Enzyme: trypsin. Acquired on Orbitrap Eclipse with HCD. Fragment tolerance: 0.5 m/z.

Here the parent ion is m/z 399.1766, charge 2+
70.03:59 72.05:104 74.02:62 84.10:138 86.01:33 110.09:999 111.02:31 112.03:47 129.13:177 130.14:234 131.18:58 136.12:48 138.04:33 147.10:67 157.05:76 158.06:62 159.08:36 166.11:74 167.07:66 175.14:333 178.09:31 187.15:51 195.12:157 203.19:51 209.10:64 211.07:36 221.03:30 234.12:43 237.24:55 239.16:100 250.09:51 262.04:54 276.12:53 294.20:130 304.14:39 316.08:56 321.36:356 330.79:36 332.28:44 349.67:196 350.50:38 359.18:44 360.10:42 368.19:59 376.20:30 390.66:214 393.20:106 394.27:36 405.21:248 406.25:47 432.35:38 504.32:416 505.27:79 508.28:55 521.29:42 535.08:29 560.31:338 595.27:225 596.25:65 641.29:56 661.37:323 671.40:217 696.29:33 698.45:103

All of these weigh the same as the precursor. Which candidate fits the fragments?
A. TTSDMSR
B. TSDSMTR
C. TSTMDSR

Answer: A
Matched b and y ions by option: 8 for A, 5 for B and 4 for C.

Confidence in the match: 0.99
Annotated peaks: a1 74.02; y1 or a2 175.14; b2 203.19; y3-NH3 376.20; y3 393.20; y3 isotope 394.27; b4 405.21; b4 isotope 406.25; y5 595.27; y5 isotope 596.25; y6 696.29